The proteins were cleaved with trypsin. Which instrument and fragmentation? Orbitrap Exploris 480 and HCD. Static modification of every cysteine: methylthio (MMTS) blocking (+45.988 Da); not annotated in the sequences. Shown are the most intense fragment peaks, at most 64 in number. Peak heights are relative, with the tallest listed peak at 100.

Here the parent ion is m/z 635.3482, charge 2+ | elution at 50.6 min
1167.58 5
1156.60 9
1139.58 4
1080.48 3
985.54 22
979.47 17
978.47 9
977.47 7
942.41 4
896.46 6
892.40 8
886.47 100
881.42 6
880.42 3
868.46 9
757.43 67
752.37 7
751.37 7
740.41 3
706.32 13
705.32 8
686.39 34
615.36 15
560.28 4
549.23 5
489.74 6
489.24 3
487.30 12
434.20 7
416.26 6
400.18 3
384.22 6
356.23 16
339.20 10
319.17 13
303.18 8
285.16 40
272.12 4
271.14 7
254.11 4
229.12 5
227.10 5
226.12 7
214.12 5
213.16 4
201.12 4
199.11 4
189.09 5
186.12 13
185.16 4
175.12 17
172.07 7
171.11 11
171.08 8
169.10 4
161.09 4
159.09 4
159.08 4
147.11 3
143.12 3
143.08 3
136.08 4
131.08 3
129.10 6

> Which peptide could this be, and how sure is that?
LGNVEAAQAIQR, probability 99%

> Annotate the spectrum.
143.08 -> int(AA), 143.12 -> a2, 171.11 -> b2, 172.07 -> int(GN), 175.12 -> y1, 186.12 -> int(NV-CO), 201.12 -> int(VE-CO), 214.12 -> int(NV), 229.12 -> int(VE), 254.11 -> int(EAA-H2O), 271.14 -> int(GNV), 272.12 -> int(EAA), 285.16 -> b3, 303.18 -> y2, 356.23 -> a4, 384.22 -> b4, 400.18 -> int(GNVE), 416.26 -> y3, 487.30 -> y4, 615.36 -> y5, 686.39 -> y6, 740.41 -> y7-NH3, 757.43 -> y7, 868.46 -> y8-H2O, 886.47 -> y8, 985.54 -> y9, 1139.58 -> y11-NH3, 1156.60 -> y11

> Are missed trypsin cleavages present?
Zero.